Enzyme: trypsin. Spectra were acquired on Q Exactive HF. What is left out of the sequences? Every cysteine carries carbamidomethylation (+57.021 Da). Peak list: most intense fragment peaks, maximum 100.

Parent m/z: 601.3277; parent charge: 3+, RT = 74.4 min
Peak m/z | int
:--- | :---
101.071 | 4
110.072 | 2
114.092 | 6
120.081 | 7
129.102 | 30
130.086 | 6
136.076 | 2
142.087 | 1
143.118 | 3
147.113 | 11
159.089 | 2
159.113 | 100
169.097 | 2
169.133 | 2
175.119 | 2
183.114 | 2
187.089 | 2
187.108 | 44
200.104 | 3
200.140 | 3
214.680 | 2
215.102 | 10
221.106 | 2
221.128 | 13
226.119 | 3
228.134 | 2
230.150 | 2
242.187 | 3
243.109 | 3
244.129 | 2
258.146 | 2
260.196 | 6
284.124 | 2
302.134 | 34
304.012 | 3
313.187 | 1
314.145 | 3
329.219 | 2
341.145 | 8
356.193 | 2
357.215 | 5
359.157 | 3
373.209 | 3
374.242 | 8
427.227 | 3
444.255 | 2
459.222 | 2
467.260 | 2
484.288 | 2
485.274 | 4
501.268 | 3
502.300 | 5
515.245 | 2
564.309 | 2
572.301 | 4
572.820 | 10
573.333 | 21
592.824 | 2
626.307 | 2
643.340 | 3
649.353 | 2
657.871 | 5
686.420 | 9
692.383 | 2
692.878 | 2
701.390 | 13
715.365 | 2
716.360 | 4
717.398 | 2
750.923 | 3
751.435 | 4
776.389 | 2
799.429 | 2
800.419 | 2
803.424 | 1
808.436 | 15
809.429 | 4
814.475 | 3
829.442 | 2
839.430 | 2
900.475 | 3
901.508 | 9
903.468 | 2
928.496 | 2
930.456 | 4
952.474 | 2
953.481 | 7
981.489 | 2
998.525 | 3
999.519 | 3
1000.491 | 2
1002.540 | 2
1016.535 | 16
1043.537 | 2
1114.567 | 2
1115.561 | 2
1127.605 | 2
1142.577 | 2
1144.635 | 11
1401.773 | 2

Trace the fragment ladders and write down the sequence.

Precursor m/z 601.3277, charge 3+, neutral mass 1800.961 Da.

From a start of water plus a proton (19.018), the y ions read from the C-terminal end:
y1 147.113: +128.095 = K
y2 260.196: +113.083 = L/I
y3 374.242: +114.046 = N
y4 502.300: +128.058 = Q
y5 573.333: +71.033 = A
y6 686.420: +113.087 = L/I
y7 814.475: +128.055 = Q
y8 901.508: +87.033 = S
y9 1016.535: +115.027 = D
y10 1144.635: +128.100 = K
y? 1401.773: +257.138 = a gap that may be E + K, or R + T (this step gives no order)
Last y ion to whole peptide (MH+): 400.20 = an unassigned stretch

In the b series, reading runs from the N-terminus and begins at a proton (1.007):
b2 187.108: +186.101 = a gap that may be S + V (this step gives no order)
b3 302.134: +115.026 = D

b 302.134 plus y 1401.773 differs from the neutral mass plus two protons by 99.07 = V

So far the sequence reads [186.101 Da]DV[257.138 Da]KDSQLAQNLK, with masses in place of the unread parts. Read L as L or I.

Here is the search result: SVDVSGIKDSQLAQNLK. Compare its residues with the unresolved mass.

The gap of 186.101 is SV, calculated 186.100.
The gap of 257.138 is SGI, calculated 257.138.
Peptide mass: 1800.958 Da (calculated).

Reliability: 0.99
Fragment ions:
- 101.071: Imm-Q
- 129.102: y1-H2O
- 130.086: y1-NH3
- 147.113: y1
- 159.113: a2
- 169.097: b2-H2O
- 187.108: b2
- 200.104: int(AQ)
- 200.140: int(NL-CO)
- 215.102: int(VD)
- 228.134: int(NL)
- 242.187: y2-H2O
- 243.109: int(QN)
- 244.129: int(KD)
- 258.146: int(SGI)
- 260.196: y2
- 284.124: b3-H2O
- 302.134: b3
- 313.187: int(QLA)
- 314.145: int(AQN)
- 356.193: int(QNL)
- 357.215: y3-NH3
- 359.157: int(DVSG)
- 374.242: y3
- 427.227: int(LAQN)
- 459.222: int(KDSQ)
- 484.288: y4-H2O
- 485.274: y4-NH3
- 502.300: y4
- 564.309: y10-NH3++
- 572.820: y10++
- 573.333: y5
- 649.353: y12-NH3++
- 657.871: y12++
- 686.420: y6
- 692.383: y13-H2O++
- 692.878: y13-NH3++
- 701.390: y13++
- 750.923: y14++
- 799.429: y15-H2O++
- 808.436: y15++
- 814.475: y7
- 901.508: y8
- 998.525: y9-H2O
- 999.519: y9-NH3
- 1016.535: y9
- 1127.605: y10-NH3
- 1144.635: y10
- 1401.773: y13